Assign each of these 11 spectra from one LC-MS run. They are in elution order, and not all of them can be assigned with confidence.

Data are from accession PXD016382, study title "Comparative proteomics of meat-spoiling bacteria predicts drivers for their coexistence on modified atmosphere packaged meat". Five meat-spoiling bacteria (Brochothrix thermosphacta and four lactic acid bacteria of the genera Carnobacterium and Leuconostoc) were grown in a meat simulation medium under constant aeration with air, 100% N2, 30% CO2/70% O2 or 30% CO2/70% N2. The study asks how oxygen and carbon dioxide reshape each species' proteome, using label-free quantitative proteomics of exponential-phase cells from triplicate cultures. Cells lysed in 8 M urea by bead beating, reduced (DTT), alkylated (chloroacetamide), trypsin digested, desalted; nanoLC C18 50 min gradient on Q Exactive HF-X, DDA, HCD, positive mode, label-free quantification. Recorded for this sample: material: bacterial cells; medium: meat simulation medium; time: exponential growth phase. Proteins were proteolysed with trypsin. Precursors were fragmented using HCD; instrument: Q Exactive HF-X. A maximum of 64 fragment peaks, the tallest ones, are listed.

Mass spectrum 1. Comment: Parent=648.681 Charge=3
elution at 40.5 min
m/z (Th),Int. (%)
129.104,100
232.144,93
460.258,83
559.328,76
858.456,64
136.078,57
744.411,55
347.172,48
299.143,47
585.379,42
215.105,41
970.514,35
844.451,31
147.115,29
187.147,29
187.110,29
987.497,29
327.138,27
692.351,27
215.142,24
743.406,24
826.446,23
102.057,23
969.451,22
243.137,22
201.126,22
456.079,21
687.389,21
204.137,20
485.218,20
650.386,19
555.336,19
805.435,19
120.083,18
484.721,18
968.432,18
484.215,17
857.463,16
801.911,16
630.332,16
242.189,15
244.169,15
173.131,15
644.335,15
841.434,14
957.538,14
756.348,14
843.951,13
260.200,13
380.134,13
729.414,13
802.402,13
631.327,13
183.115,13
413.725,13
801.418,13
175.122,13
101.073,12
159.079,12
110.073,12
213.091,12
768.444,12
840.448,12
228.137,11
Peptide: IKN(deam)GETVTLENGQVIDGR
ID confidence: 90%
Runners-up: none found
PTMs: deamidation on N3; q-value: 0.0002; Taxon: Carnobacterium maltaromaticum
Peak assignments: 175.122 -> y1; 232.144 -> y2; 347.172 -> y3; 460.258 -> y4; 559.328 -> y5; 687.389 -> y6; 744.411 -> y7; 858.456 -> y8; 987.497 -> y9; 242.189 -> b2; 644.335 -> b6; 743.406 -> b7; 844.451 -> b8; 957.538 -> b9; 840.448 -> y8-H2O; 841.434 -> y8-NH3; 826.446 -> b8-H2O; 413.725 -> b8-H2O²⁺; 101.073 -> Q immonium; 102.057 -> E immonium

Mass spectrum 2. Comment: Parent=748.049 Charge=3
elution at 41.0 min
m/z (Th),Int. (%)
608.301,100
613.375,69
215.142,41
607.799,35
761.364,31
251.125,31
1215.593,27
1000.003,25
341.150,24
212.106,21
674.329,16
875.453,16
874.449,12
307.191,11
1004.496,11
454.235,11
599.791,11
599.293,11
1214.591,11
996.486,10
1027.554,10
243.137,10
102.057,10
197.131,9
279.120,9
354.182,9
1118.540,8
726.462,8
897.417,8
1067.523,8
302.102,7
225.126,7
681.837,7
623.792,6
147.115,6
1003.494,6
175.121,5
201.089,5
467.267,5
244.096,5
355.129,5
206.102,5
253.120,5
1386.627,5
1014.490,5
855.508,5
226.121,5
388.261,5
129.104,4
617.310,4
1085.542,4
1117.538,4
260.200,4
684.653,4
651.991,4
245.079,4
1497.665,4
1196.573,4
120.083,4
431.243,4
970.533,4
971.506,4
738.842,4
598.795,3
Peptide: EIGSENREVAEGDEIPQQLK via the M+1 peak
ID confidence: 99%
Runners-up: none found
PTMs: none; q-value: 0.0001; Taxon: Carnobacterium maltaromaticum
Peak assignments: 147.115 -> y1; 260.200 -> y2; 388.261 -> y3; 613.375 -> y5; 307.191 -> y5²⁺; 726.462 -> y6; 855.508 -> y7; 970.533 -> y8; 1027.554 -> y9; 1000.003 -> y18²⁺; 243.137 -> b2; 1014.490 -> b9; 1085.542 -> b10; 1214.591 -> b11; 607.799 -> b11²⁺; 1386.627 -> b13; 129.104 -> y1-H2O; 225.126 -> b2-H2O; 897.417 -> b8-H2O; 996.486 -> b9-H2O; 1067.523 -> b10-H2O; 1196.573 -> b11-H2O; 598.795 -> b11-H2O²⁺; 1497.665 -> b14-H2O; 102.057 -> a1; 215.142 -> a2; 302.102 -> int(EGD); 354.182 -> int(PQQ); 467.267 -> int(IPQQ); 599.293 -> b11-H2O²⁺ M+1; 599.791 -> b11-H2O²⁺ M+2; 608.301 -> b11²⁺ M+1; 1215.593 -> b11 M+1

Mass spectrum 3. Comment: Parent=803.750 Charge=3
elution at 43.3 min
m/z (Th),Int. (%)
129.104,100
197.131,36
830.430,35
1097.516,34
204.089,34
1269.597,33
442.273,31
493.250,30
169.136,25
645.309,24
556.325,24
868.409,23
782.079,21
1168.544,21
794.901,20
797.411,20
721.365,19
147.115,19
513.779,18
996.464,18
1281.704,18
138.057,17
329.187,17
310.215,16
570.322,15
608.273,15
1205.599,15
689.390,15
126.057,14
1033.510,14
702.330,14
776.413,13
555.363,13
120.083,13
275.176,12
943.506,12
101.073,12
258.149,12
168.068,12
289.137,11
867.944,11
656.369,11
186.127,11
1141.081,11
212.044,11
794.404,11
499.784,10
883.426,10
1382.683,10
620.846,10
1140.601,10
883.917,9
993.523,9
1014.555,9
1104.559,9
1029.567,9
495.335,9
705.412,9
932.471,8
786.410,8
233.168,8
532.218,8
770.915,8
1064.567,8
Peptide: KC(cam)NELGKPVITATQM(ox)LDSMQK via the M+1 peak
ID confidence: 99%
Runners-up: none found
PTMs: carbamidomethylation on C2 and oxidation on M15; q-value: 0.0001; Taxon: Carnobacterium maltaromaticum
Peak assignments: 147.115 -> y1; 275.176 -> y2; 493.250 -> y4; 608.273 -> y5; 721.365 -> y6; 868.409 -> y7; 996.464 -> y8; 1097.516 -> y9; 1168.544 -> y10; 1269.597 -> y11; 1382.683 -> y12; 289.137 -> b2; 532.218 -> b4; 645.309 -> b5; 702.330 -> b6; 830.430 -> b7; 513.779 -> b9²⁺; 570.322 -> b10²⁺; 620.846 -> b11²⁺; 656.369 -> b12²⁺; 770.915 -> b14²⁺; 129.104 -> y1-H2O; 258.149 -> y2-NH3; 1033.510 -> y9-CH4SO; 1205.599 -> y11-CH4SO; 782.079 -> precursor-CH4SO³⁺; 797.411 -> precursor-H2O³⁺; 310.215 -> int(PVI); 101.073 -> Q immonium

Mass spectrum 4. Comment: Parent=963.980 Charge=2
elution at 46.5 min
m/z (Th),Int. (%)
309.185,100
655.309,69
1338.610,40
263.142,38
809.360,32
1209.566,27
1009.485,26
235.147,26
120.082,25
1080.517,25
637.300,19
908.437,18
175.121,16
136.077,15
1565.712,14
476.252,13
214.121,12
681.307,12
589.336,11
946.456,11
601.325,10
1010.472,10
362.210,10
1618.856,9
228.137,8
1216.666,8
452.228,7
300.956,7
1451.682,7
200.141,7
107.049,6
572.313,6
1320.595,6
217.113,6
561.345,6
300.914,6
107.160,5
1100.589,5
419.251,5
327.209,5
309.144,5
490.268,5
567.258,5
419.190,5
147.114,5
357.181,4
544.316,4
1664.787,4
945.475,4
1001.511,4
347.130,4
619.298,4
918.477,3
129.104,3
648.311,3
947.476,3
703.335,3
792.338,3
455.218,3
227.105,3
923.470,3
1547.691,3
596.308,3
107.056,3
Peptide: YVVNIEEATVQNDNYR
ID confidence: 99%
Runners-up: none found
PTMs: none; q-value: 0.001; Taxon: Carnobacterium maltaromaticum
Peak assignments: 175.121 -> y1; 452.228 -> y3; 567.258 -> y4; 681.307 -> y5; 809.360 -> y6; 908.437 -> y7; 1009.485 -> y8; 1080.517 -> y9; 1209.566 -> y10; 1338.610 -> y11; 1451.682 -> y12; 1565.712 -> y13; 1664.787 -> y14; 263.142 -> b2; 362.210 -> b3; 476.252 -> b4; 589.336 -> b5; 918.477 -> b8; 792.338 -> y6-NH3; 1320.595 -> y11-H2O; 1547.691 -> y13-H2O; 572.313 -> b5-NH3; 1001.511 -> b9-H2O; 1100.589 -> b10-H2O; 235.147 -> a2; 561.345 -> a5; 200.141 -> int(NI-CO); 214.121 -> int(VN); 228.137 -> int(NI); 327.209 -> int(VNI); 357.181 -> int(NIE); 136.077 -> Y immonium

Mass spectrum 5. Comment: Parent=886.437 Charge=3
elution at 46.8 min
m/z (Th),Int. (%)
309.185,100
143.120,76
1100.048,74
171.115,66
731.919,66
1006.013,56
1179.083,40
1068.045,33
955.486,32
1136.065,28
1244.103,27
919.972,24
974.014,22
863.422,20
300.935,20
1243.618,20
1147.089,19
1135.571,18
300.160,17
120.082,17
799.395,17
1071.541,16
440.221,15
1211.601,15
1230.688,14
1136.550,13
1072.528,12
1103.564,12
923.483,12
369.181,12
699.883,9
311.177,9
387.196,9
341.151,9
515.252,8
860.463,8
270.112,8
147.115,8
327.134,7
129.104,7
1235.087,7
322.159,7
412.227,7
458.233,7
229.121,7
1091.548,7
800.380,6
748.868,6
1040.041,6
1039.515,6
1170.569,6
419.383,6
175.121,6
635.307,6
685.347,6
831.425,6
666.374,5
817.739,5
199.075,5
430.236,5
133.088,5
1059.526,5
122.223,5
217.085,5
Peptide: AVESAGMTALQTQVGDRYVVEEM(ox)R via the M+1 peak
ID confidence: 99%
Runners-up: none found
PTMs: oxidation on M23; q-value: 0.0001; Taxon: Carnobacterium maltaromaticum
Peak assignments: 175.121 -> y1; 322.159 -> y2; 635.307 -> y10²⁺; 748.868 -> y12²⁺; 799.395 -> y13²⁺; 863.422 -> y14²⁺; 919.972 -> y15²⁺; 955.486 -> y16²⁺; 1006.013 -> y17²⁺; 1071.541 -> y18²⁺; 1100.048 -> y19²⁺; 1135.571 -> y20²⁺; 1179.083 -> y21²⁺; 1243.618 -> y22²⁺; 171.115 -> b2; 300.160 -> b3; 387.196 -> b4; 458.233 -> b5; 515.252 -> b6; 1059.526 -> b11; 1103.564 -> b21²⁺; 831.425 -> y14-CH4SO²⁺; 974.014 -> y17-CH4SO²⁺; 1068.045 -> y19-CH4SO²⁺; 1091.548 -> y19-NH3²⁺; 1147.089 -> y21-CH4SO²⁺; 1170.569 -> y21-NH3²⁺; 1211.601 -> y22-CH4SO²⁺; 1235.087 -> y22-NH3²⁺; 369.181 -> b4-H2O; 440.221 -> b5-H2O; 800.380 -> b9-H2O; 143.120 -> a2; 430.236 -> a5; 199.075 -> int(ES-H2O); 217.085 -> int(ES); 229.121 -> int(VE); 1136.065 -> y20²⁺ M+1

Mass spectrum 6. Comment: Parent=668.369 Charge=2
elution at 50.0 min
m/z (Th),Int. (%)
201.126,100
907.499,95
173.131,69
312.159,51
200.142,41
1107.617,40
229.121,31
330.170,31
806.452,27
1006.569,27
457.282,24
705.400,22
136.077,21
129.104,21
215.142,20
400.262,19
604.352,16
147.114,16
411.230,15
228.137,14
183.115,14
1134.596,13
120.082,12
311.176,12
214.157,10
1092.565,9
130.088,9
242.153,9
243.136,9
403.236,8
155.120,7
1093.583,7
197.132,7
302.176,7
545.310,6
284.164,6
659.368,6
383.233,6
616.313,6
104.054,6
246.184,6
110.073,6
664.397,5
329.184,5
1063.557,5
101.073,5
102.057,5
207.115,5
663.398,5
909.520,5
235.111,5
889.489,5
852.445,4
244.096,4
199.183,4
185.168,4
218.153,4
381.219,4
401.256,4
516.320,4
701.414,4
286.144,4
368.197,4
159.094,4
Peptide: N(deam)ITVTTTFGPGVK
ID confidence: 98%
Runners-up: none found
PTMs: deamidation on N1; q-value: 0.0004
Peak assignments: 147.114 -> y1; 246.184 -> y2; 400.262 -> y4; 457.282 -> y5; 604.352 -> y6; 705.400 -> y7; 806.452 -> y8; 907.499 -> y9; 1006.569 -> y10; 1107.617 -> y11; 229.121 -> b2; 330.170 -> b3; 129.104 -> y1-H2O; 130.088 -> y1-NH3; 383.233 -> y4-NH3; 889.489 -> y9-H2O; 545.310 -> y11-H2O²⁺; 312.159 -> b3-H2O; 411.230 -> b4-H2O; 201.126 -> a2; 302.176 -> a3; 659.368 -> precursor-H2O²⁺; 197.132 -> int(IT-H2O); 215.142 -> int(IT); 311.176 -> int(GPGV); 120.082 -> F immonium

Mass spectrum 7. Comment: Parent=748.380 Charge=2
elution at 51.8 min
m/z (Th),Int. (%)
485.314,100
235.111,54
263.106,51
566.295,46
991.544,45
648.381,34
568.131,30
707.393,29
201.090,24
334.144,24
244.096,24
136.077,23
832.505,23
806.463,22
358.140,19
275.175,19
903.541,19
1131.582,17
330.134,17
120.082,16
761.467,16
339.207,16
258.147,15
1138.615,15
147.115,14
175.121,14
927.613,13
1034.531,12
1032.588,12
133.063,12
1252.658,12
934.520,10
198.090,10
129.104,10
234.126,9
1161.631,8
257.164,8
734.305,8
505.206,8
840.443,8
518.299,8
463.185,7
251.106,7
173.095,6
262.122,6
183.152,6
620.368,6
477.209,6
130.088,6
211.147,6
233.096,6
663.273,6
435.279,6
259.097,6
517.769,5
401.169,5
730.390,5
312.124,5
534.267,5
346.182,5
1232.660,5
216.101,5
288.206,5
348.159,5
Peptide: N(deam)QNFGQVSNAFIR
ID confidence: 85%
Runners-up: NQ(deam)NFGQVSNAFIR 15%
PTMs: deamidation on N1; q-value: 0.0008; Taxon: Carnobacterium maltaromaticum
Peak assignments, taking the likeliest candidate: 175.121 -> y1; 288.206 -> y2; 435.279 -> y3; 707.393 -> y6; 806.463 -> y7; 934.520 -> y8; 991.544 -> y9; 1138.615 -> y10; 1252.658 -> y11; 244.096 -> b2; 358.140 -> b3; 505.206 -> b4; 216.101 -> a2; 120.082 -> F immonium

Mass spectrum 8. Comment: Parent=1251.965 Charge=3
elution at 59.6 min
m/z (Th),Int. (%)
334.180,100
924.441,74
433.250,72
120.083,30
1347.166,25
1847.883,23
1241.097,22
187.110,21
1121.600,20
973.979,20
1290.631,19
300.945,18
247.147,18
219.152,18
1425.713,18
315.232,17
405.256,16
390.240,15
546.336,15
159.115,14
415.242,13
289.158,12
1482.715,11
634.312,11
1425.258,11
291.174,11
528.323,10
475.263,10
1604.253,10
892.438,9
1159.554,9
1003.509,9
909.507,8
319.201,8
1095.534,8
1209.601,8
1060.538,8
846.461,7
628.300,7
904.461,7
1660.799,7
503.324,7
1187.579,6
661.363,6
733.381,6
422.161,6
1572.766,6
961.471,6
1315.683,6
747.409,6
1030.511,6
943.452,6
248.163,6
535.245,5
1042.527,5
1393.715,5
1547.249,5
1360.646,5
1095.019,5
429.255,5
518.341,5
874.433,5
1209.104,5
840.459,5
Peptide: SVFVIDQDGVLVYEEIVPEM(ox)SHEPDYTAALAATK via the M+1 peak
ID confidence: 98%
Runners-up: none found
PTMs: oxidation on M20; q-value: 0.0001; Taxon: Carnobacterium maltaromaticum
Peak assignments: 248.163 -> y2; 319.201 -> y3; 390.240 -> y4; 503.324 -> y5; 909.507 -> y9; 1121.600 -> y11; 1847.883 -> y17; 924.441 -> y17²⁺; 973.979 -> y18²⁺; 1030.511 -> y19²⁺; 1095.019 -> y20²⁺; 1159.554 -> y21²⁺; 1241.097 -> y22²⁺; 1290.631 -> y23²⁺; 1347.166 -> y24²⁺; 1482.715 -> y27²⁺; 1604.253 -> y29²⁺; 1660.799 -> y30²⁺; 187.110 -> b2; 334.180 -> b3; 433.250 -> b4; 546.336 -> b5; 661.363 -> b6; 904.461 -> b8; 961.471 -> b9; 1060.538 -> b10; 892.438 -> y17-CH4SO²⁺; 415.242 -> b4-H2O; 528.323 -> b5-H2O; 943.452 -> b9-H2O; 1042.527 -> b10-H2O; 159.115 -> a2; 405.256 -> a4; 518.341 -> a5; 219.152 -> int(VF-CO); 247.147 -> int(VF); 422.161 -> int(YEE); 475.263 -> int(FVID); 535.245 -> int(YEEI); 120.083 -> F immonium

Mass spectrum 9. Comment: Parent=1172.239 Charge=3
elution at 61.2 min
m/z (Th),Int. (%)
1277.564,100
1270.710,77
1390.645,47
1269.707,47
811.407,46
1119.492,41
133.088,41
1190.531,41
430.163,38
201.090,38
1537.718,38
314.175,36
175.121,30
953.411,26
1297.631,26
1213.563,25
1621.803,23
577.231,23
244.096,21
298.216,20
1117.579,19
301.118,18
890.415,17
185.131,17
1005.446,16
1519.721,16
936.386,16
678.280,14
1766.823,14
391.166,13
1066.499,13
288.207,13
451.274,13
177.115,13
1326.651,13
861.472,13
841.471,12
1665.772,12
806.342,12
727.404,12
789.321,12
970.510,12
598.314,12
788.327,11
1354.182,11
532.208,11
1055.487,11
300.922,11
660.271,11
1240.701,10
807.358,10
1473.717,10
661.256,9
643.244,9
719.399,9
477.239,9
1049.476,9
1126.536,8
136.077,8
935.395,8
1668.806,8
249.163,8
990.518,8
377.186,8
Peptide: AEIYTNDLGTDIQETDIPEEYLEAATEWRK via the M+1 peak
ID confidence: 85%
Runners-up: anything else 15%
PTMs: none; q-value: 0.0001; Taxon: Carnobacterium maltaromaticum
Peak assignments: 719.399 -> y5; 861.472 -> y7; 990.518 -> y8; 1621.803 -> y13; 811.407 -> y13²⁺; 1297.631 -> y22²⁺; 1354.182 -> y23²⁺; 201.090 -> b2; 314.175 -> b3; 477.239 -> b4; 807.358 -> b7; 136.077 -> Y immonium

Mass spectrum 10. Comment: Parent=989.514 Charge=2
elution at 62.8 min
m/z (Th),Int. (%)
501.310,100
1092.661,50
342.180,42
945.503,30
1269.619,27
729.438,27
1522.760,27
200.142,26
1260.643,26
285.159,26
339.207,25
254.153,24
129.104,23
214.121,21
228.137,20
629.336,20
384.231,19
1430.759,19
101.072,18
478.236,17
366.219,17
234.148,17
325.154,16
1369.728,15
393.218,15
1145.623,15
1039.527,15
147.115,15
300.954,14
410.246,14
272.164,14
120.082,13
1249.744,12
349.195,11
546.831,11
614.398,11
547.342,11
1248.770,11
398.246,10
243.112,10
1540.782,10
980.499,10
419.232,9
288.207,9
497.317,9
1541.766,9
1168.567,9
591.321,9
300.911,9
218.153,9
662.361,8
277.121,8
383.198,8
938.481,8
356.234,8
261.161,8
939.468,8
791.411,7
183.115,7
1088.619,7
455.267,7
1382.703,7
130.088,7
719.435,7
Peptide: VNQ(-nh3)IGTLTETFEAIEMAK
ID confidence: 30%
Runners-up: anything else 70%
Peak assignments: 147.115 -> y1; 218.153 -> y2; 349.195 -> y3; 478.236 -> y4; 591.321 -> y5; 662.361 -> y6; 791.411 -> y7; 938.481 -> y8; 1039.527 -> y9; 1168.567 -> y10; 1269.619 -> y11; 1382.703 -> y12; 1540.782 -> y14; 214.121 -> b2; 325.154 -> b3; 129.104 -> y1-H2O; 130.088 -> y1-NH3; 200.142 -> y2-H2O; 1522.760 -> y14-H2O; 980.499 -> precursor-H2O²⁺; 254.153 -> int(IGT-H2O); 272.164 -> int(IGT); 383.198 -> int(Q(-nh3)IGT); 120.082 -> F immonium

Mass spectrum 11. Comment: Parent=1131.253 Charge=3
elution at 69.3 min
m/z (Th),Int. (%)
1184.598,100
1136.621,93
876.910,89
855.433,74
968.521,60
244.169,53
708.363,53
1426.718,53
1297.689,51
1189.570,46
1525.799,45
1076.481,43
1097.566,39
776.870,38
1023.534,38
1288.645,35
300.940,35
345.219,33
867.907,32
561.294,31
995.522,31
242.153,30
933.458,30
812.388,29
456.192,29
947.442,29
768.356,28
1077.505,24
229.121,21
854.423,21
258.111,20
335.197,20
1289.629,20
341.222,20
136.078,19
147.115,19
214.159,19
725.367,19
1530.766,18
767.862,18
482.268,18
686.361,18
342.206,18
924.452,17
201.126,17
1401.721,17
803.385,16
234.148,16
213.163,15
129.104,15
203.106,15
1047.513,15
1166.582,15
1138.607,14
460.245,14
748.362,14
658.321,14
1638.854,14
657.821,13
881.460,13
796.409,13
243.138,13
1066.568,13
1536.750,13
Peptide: VLANRNPEELPWGDLGVEIVLEC(cam)TGFFTSK via the M+1 peak
ID confidence: 99%
Runners-up: none found
PTMs: carbamidomethylation on C23; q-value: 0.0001; Taxon: Carnobacterium maltaromaticum
Peak assignments: 147.115 -> y1; 234.148 -> y2; 335.197 -> y3; 482.268 -> y4; 686.361 -> y6; 947.442 -> y8; 1076.481 -> y9; 1189.570 -> y10; 1288.645 -> y11; 1401.721 -> y12; 1530.766 -> y13; 213.163 -> b2; 1023.534 -> b9; 1136.621 -> b10; 796.409 -> b14²⁺; 881.460 -> b16²⁺; 995.522 -> b18²⁺; 129.104 -> y1-H2O; 342.206 -> int(VEI); 456.192 -> int(PWGD)